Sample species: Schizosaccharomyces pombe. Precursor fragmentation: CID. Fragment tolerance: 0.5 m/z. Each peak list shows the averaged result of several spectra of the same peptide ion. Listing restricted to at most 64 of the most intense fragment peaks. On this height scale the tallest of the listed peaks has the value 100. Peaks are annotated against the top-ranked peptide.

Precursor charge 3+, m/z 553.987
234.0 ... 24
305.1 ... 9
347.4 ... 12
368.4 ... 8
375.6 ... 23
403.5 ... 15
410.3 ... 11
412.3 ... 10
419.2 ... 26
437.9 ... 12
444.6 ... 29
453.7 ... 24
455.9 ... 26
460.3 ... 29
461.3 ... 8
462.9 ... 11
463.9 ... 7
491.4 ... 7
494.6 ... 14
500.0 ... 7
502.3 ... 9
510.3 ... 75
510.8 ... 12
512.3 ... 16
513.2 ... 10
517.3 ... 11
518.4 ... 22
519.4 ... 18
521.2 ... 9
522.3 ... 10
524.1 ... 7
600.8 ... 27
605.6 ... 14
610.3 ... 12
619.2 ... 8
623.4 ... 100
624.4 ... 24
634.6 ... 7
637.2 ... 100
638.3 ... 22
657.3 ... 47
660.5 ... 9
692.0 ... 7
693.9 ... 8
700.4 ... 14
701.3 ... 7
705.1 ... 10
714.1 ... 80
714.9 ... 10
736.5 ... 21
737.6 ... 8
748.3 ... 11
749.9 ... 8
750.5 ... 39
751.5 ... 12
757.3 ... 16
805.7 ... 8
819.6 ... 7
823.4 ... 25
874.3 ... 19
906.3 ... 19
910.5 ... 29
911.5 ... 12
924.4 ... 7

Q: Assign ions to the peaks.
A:
234.0: y2
347.4: y3
460.3: y4
623.4: y5
736.5: y6
823.4: y7
412.3: y7^2+
910.5: y8
455.9: y8^2+
512.3: y9^2+
637.2: b5
750.5: b6
419.2: b7^2+
924.4: b8
462.9: b8^2+
600.8: b10^2+
657.3: b11^2+
714.1: b12^2+
510.3: b9-H2O^2+ or a4
461.3: y4 isotope
624.4: y5 isotope
638.3: b5 isotope
737.6: y6 isotope
751.5: b6 isotope
911.5: y8 isotope

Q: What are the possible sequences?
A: HTLWVISSLYLLSK
Probability: 99%

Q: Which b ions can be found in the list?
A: b5, b6, b7, b8, b10, b11 and b12.

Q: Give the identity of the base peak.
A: mz=637.2; ion=b5; description=the first 5 residues (HTLWV), charge 1+

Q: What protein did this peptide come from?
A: N-terminal acetyltransferase B complex subunit arm1 (arm1, Q9Y809), residues 111 to 124.

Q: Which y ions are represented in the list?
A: y2, y3, y4, y5, y6, y7, y8 and y9.